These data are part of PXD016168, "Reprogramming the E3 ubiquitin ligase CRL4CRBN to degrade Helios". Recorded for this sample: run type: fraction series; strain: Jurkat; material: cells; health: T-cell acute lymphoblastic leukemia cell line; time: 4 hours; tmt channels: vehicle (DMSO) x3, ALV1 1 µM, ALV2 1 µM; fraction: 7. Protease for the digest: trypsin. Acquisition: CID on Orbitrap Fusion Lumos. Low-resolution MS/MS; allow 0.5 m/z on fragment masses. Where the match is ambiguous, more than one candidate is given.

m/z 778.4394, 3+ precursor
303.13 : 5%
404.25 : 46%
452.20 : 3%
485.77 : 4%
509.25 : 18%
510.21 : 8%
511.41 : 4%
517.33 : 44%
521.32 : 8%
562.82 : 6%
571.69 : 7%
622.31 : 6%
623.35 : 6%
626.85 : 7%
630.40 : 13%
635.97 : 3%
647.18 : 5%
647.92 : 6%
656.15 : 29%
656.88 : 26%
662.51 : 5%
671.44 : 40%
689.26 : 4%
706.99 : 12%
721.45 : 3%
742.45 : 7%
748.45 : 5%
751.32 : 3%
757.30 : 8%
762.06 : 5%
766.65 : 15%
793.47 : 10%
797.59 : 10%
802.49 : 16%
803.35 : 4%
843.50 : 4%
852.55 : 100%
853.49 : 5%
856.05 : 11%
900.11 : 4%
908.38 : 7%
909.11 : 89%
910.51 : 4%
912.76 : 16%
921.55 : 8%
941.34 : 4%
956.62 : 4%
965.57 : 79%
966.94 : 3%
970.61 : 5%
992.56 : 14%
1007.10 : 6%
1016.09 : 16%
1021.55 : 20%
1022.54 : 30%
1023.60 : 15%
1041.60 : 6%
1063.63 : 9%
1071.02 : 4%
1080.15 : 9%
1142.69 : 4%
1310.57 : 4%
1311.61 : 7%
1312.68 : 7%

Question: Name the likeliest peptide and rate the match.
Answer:
1) [TMT6plex]-VTITGTPAATQAAQYLITQR, probability 0.99

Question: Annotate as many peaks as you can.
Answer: 303.13 y2 | 404.25 y3 | 517.33 y4 | 562.82 b10-H2O++ | 626.85 b11-H2O++ | 630.40 y5 | 635.97 b11++ | 662.51 b12-H2O++ | 671.44 b12++ | 706.99 b13++ | 762.06 b14-H2O++ | 766.65 y14++ | 793.47 y6 | 802.49 b6 | 803.35 b6 isotope | 843.50 b15-H2O++ | 852.55 b15++ | 900.11 b16-H2O++ | 909.11 b16++ | 921.55 y7 | 956.62 b17-H2O++ | 965.57 b17++ | 970.61 b8 | 992.56 y8 | 1007.10 b18-H2O++ | 1016.09 b18++ | 1041.60 b9 | 1063.63 y9 | 1080.15 b19++ | 1142.69 b10

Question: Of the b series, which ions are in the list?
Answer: b6, b8, b9, b10, b11, b12, b13, b15, b16, b17, b18 and b19.

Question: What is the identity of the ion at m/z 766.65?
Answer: Peak at m/z 766.65, assigned y14++: the last 14 residues (PAATQAAQYLITQR), charge 2+.

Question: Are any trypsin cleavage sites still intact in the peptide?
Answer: Missed sites: 0.

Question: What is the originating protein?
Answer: RNA-binding protein Nova-1 (NOVA1, P51513), residues 472 to 491.